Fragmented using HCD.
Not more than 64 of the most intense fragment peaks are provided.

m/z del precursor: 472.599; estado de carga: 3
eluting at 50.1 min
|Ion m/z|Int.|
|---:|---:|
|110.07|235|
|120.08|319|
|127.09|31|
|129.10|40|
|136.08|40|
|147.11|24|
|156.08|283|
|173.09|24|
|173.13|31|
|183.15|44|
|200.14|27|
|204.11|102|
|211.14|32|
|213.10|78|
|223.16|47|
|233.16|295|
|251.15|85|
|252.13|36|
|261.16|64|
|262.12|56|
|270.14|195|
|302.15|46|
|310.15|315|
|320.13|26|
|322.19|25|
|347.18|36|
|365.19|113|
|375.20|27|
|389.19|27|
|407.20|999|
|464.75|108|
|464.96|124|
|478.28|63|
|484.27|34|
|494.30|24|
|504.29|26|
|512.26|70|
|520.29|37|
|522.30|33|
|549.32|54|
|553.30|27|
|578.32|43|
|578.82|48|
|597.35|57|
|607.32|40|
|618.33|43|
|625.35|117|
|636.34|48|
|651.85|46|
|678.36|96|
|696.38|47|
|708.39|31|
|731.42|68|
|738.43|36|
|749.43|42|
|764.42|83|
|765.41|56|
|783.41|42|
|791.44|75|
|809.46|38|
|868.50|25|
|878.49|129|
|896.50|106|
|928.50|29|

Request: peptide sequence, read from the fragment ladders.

The precursor at m/z 472.599, charge 3+, has a neutral mass of 1414.775 Da.

Starting from water plus a proton (19.018), the y series reads from the C-terminus:
y1 156.08: +137.06 = H
y2 213.10: +57.02 = G
y3 310.15: +97.05 = P
y4 407.20: +97.05 = P
y5 520.29: +113.09 = L/I
y6 607.32: +87.03 = S
y7 678.36: +71.04 = A
y8 791.44: +113.08 = L/I
y9 928.50: +137.06 = H
From the final y ion to the whole peptide (MH+): 487.28 = a gap that this step does not resolve

The b series goes from the N-terminus, and its starting value is a proton (1.007):
b2 261.16: +260.15 = possibly F + L/I (order not shown)
b3 375.20: +114.04 = N
b5 625.35: +250.15 = possibly H + L/I (order not shown)
b6 738.43: +113.08 = L/I
b7 809.46: +71.03 = A
b8 896.50: +87.04 = S

The complement of y 928.50 lies 113.09 from b 375.20: L/I

Reading, N- to C-terminus: {260.15}NLHLASLPPGH (unresolved stretches are given as masses). Each L may be isoleucine.

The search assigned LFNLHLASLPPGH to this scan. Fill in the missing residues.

260.15 Da is LF, whose residues add up to 260.152.
The whole peptide comes to 1414.772 Da, against 1414.775 measured.

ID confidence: 0.99
Marked peaks:
* 110.07 = imm(H)
* 120.08 = imm(F)
* 156.08 = y1
* 183.15 = LP-CO internal
* 204.11 = y4++
* 211.14 = LP internal
* 213.10 = y2
* 223.16 = LH-CO internal
* 233.16 = a2
* 251.15 = LH internal
* 252.13 = PPG internal
* 261.16 = b2
* 262.12 = FN internal
* 310.15 = y3
* 322.19 = HLA internal
* 365.19 = NLH internal
* 375.20 = b3
* 389.19 = y4-H2O
* 407.20 = y4
* 464.75 = y9++
* 478.28 = NLHL internal
* 512.26 = FNLH internal
* 520.29 = y5
* 578.32 = y11++
* 578.82 = y11++ M+1
* 597.35 = a5
* 607.32 = y6
* 625.35 = b5
* 651.85 = y12++
* 678.36 = y7
* 738.43 = b6
* 791.44 = y8
* 809.46 = b7
* 868.50 = a8
* 878.49 = b8-H2O
* 896.50 = b8
* 928.50 = y9